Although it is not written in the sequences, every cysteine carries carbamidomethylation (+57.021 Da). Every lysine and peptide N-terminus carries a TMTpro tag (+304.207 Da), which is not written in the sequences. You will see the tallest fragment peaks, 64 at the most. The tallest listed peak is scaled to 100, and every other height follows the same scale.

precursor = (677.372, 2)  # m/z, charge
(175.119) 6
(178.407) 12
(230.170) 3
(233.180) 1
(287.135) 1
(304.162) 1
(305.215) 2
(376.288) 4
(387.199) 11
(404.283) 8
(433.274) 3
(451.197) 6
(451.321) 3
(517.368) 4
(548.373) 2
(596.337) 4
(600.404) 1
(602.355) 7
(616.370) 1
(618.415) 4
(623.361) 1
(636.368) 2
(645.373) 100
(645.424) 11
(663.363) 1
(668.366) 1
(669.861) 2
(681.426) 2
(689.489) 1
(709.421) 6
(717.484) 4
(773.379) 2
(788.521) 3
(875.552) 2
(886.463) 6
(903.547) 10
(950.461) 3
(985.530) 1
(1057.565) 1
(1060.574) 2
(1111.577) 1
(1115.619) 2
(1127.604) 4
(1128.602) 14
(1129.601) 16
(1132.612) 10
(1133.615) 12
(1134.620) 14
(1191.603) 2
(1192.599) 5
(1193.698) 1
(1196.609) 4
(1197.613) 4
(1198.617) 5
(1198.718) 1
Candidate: VLTVADM(+15.99)ER
Match confidence: 0.99
Elemental formula: C51[13C]7H101N13[15N]2O19S; Monoisotopic mass: 1352.7294 Da; Explained intensity: 53%; Bond coverage: 8 of 8; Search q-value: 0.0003; From protein: T-complex protein 1 subunit epsilon (CCT5, P48643); Position in protein: 193-201; Protein's organism: Homo sapiens; Neutral mass: 1352.729 Da; Order taken from the database: none
Fragment matches: 175.119: y1 | 287.135: y2-NH3 | 304.162: y2 | 305.215: tag ion | 376.288: a1 | 387.199: y3-CH4SO | 404.283: b1 | 451.197: y3 | 517.368: b2 | 600.404: b3-H2O | 618.415: b3 | 645.373: precursor-CH4SO++ | 668.366: precursor-H2O++ | 689.489: a4 | 717.484: b4 | 773.379: y7-CH4SO | 788.521: b5 | 875.552: a6 | 886.463: y8-CH4SO | 903.547: b6 | 950.461: y8

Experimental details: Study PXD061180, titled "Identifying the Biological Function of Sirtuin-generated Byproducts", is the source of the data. The specimen is from Homo sapiens. Conditions of this sample: strain: HCT116; material: cell lysate; extract: soluble fraction after 48-58 °C heat gradient; multiplexed treatments: water control, O-acetyl-ADP-ribose, ADP-ribose, nicotinamide, NAD, AMP (1 mM each). Digestion protease: trypsin. MS2 spectra: HCD, acquired on Orbitrap Fusion Lumos.